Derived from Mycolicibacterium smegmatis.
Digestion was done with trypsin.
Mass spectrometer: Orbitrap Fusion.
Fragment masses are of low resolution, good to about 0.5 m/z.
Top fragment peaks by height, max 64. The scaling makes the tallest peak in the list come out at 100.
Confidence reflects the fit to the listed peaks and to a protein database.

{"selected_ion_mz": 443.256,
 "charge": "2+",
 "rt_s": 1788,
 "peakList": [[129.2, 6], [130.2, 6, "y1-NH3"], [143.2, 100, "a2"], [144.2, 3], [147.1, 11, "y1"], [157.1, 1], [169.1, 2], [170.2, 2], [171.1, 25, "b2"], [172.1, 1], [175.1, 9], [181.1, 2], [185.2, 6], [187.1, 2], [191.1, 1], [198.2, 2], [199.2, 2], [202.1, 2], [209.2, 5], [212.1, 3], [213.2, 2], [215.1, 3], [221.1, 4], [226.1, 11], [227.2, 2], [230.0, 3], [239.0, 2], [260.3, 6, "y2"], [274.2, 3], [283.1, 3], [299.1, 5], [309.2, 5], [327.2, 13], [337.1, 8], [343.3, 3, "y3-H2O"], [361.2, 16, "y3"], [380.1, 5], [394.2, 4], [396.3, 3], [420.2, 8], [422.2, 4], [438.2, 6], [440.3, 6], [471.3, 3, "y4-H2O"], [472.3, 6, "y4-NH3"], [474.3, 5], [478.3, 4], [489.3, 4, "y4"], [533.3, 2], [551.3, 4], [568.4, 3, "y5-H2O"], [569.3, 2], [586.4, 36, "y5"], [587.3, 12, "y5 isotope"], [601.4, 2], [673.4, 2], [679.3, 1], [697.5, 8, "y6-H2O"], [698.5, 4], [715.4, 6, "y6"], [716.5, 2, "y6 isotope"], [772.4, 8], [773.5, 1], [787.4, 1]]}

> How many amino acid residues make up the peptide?
Peptide length = 8 residues.

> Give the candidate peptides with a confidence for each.
GLEPQTLK [0.99]

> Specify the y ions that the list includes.
y1, y2, y3, y4, y5 and y6.

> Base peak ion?
That's a2 at m/z 143.2, in other words the first 2 residues (GL), charge 1+, minus CO.